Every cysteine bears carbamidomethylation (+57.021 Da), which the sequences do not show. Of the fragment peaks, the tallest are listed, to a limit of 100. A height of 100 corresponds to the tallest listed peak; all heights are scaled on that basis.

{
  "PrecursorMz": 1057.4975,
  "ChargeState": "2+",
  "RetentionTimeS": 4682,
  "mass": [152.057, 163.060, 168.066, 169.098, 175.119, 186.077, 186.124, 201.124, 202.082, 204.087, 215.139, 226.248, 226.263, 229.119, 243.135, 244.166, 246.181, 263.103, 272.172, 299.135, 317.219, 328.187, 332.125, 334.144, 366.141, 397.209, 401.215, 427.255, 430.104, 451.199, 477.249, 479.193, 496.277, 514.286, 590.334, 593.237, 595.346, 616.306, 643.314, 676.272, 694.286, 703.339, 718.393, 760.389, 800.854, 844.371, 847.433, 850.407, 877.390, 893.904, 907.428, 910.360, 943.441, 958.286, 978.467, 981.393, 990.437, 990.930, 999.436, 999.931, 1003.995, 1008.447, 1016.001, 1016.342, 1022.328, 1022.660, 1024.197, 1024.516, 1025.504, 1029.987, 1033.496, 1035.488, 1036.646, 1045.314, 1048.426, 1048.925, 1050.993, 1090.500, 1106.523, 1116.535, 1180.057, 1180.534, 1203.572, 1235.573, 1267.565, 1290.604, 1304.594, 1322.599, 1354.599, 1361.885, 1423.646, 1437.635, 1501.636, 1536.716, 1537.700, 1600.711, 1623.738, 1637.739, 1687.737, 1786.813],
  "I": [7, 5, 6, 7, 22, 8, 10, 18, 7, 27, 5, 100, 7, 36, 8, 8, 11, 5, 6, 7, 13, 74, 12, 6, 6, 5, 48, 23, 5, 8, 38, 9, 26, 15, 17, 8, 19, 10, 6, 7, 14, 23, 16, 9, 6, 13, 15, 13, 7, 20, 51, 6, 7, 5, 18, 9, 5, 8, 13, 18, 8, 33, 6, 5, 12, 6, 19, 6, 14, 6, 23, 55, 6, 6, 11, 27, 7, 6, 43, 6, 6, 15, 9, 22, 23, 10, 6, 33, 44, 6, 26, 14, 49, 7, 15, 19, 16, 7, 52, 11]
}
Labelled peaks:
- y2 +VK, 246.181
- y3 +A, 317.219
- y4 +C, 477.249
- y5 +I, 590.334
- y6 +Q, 718.393
- y9 +GEE, 1033.496
- y10 +M[Oxidation], 1180.534
- y12 +SS, 1354.599
- y13 +M[Oxidation], 1501.636
- y14 +V, 1600.711
- y14²⁺, 800.854
- y15 +S, 1687.737
- y15²⁺, 844.371
- y16 +V, 1786.813
- y16²⁺, 893.904
- y17²⁺ +V, 943.441
- b2 +DI, 229.119
- b3 +V, 328.187
- b4 +V, 427.255
- b5 +S, 514.286
- b7 +VM[Oxidation], 760.389
- b12, 1267.565
- b15 +EQI, 1637.739
- y10-CH4SO, 1116.535
- y11-CH4SO, 1203.572
- y12-CH4SO, 1290.604
- y13-CH4SO, 1437.635
- y15-CH4SO, 1623.738
- b5-H2O, 496.277
- b6-H2O, 595.346
- a2, 201.124
- SVM[Oxidation] internal, 334.144
ID: DIVVSVM[Oxidation]SSM[Oxidation]GEEQICAVK, probability 99%
Mods: oxidation on M7 and oxidation on M10
Elemental formula: C86H148N22O33S3
Intensity explained: 41%
Bonds covered: 14 of 18
Measured neutral mass: 2112.980 Da
Order taken from the database: D1-I2, G11-E12, V18-K19

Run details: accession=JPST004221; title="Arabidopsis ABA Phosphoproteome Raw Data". The sample was prepared from Arabidopsis thaliana. Sample conditions: strain: Col-0; genotype: wild type; material: shoot; treatment: abscisic acid (ABA); dose: 50 µM; time: 90 min; extract: phosphopeptide enrichment (HAMMOC). Protein digestion was performed with trypsin. The spectra come from Q Exactive, and fragmentation was by HCD.